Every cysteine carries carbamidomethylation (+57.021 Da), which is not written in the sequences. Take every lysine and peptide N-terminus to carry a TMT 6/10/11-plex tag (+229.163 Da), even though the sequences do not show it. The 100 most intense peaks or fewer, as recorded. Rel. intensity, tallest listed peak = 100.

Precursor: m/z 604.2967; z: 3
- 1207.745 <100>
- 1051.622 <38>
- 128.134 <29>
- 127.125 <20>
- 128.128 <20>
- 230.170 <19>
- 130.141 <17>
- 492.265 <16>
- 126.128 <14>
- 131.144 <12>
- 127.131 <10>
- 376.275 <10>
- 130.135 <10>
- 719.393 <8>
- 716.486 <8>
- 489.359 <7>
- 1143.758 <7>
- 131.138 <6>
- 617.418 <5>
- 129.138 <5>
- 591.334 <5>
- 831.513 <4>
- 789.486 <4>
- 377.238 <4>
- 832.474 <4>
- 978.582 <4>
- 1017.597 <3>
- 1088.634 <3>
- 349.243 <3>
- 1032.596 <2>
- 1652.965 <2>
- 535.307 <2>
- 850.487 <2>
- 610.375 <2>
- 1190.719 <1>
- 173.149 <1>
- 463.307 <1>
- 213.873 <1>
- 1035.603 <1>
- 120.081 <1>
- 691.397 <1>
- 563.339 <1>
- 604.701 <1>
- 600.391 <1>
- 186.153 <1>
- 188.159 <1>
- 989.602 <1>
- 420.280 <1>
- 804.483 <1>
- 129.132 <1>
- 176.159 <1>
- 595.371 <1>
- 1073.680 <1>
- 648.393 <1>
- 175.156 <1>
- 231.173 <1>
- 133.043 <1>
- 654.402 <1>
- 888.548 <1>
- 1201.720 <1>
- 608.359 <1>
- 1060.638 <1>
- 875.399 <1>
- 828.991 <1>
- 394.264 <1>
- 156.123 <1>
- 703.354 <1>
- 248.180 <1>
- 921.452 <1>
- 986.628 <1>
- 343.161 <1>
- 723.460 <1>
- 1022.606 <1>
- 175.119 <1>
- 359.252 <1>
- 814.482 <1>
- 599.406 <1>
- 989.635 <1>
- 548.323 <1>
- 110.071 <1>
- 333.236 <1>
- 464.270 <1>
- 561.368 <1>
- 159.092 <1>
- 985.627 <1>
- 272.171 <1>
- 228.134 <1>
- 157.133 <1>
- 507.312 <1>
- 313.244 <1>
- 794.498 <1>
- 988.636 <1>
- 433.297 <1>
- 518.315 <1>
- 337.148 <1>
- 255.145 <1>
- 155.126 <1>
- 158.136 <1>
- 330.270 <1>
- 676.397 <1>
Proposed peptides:
1. FSAICQGDGTWSPR, 60%
Annotation:
175.12 y1
272.17 y2
703.35 y6
875.40 y8
377.24 b1
464.27 b2
535.31 b3
648.39 b4
255.15 y2-NH3
349.24 a1
507.31 a3
120.08 imm(F)
133.04 imm(C(cam))
159.09 imm(W)
230.17 cleaved tag
126.13 reporter
127.13 reporter
127.13 reporter
128.13 reporter
128.13 reporter
129.13 reporter
129.14 reporter
130.14 reporter
130.14 reporter
131.14 reporter
131.14 reporter
231.17 cleaved tag iso1

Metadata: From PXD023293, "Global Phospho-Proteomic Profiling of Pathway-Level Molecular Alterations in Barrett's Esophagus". The sample under study is from Homo sapiens. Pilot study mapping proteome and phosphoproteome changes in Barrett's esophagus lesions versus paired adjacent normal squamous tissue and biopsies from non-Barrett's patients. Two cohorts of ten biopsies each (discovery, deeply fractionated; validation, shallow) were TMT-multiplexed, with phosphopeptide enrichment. The sample: material: esophageal biopsy; multiplexed: Barrett's esophagus, paired adjacent normal and non-Barrett's control biopsies. Enzyme: trypsin. Instrument: Q Exactive HF-X. The software merged each recognised isotope cluster into one peak at charge 1.